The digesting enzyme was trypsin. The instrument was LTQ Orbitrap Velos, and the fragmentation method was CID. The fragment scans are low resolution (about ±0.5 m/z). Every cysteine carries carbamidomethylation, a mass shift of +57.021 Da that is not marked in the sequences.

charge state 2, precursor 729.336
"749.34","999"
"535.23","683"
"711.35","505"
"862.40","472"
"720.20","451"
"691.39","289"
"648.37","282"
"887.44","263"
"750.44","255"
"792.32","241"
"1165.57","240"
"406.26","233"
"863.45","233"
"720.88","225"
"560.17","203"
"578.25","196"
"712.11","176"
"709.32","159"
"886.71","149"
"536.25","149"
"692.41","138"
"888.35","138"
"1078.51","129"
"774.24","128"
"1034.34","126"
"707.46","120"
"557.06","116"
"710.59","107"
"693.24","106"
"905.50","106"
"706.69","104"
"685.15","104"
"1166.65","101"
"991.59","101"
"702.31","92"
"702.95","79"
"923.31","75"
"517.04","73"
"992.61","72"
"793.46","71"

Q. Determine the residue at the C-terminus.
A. Lysine (K)

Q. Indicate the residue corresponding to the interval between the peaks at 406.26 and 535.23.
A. It works out to 128.97, which fits glutamate (E) (residue mass 129.04).

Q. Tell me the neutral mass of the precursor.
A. The neutral mass is 1456.657 Da, from (m/z − 1.00728) × 2.

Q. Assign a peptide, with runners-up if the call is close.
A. EYSSEITIESDGK (confident)

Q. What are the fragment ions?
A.
406.26 → y4
535.23 → y5
536.25 → y5 13C
578.25 → b5-18
648.37 → y6
691.39 → b6-18
692.41 → b6-18 13C
709.32 → b6
720.20 → p-18^2+
749.34 → y7
750.44 → y7 13C
792.32 → b7-18
793.46 → b7-18 13C
862.40 → y8
863.45 → y8 13C
905.50 → b8-18
923.31 → b8
991.59 → y9
992.61 → y9 13C
1078.51 → y10
1165.57 → y11
1166.65 → y11 13C

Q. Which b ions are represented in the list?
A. b6 and b8.

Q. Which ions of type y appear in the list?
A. y4, y5, y6, y7, y8, y9, y10 and y11.